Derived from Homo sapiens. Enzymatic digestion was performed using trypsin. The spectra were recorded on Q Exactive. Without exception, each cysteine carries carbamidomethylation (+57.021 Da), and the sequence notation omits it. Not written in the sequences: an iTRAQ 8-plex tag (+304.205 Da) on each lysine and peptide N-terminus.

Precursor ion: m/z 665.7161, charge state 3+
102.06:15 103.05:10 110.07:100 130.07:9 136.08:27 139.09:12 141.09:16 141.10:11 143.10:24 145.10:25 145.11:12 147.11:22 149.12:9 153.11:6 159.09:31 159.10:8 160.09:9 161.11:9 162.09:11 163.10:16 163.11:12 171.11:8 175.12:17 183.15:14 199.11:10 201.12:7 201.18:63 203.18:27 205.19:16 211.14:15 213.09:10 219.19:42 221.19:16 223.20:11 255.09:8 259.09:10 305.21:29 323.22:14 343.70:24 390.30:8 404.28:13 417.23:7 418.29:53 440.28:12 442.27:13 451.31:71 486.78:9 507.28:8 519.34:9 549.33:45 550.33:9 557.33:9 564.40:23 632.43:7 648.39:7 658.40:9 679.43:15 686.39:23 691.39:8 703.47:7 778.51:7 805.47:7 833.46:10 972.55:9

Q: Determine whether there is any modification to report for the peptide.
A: None.

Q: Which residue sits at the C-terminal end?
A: The residue is lysine (K).

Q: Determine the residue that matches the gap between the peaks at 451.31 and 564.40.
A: The gap equals 113.09 and corresponds to leucine or isoleucine (L/I), which has a residue mass of 113.08.

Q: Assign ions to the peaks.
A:
451.31  y1
564.40  y2
679.43  y3
778.51  y4
418.29  b1
549.33  b2
686.39  b3
343.70  b3++
833.46  b4
417.23  b4++
507.28  b6-H2O++
390.30  a1
658.40  a3
805.47  a4
110.07  imm(H)
159.09  imm(W)
305.21  intact tag

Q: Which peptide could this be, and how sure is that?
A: IMHFPTWVDLK, almost certain, 99%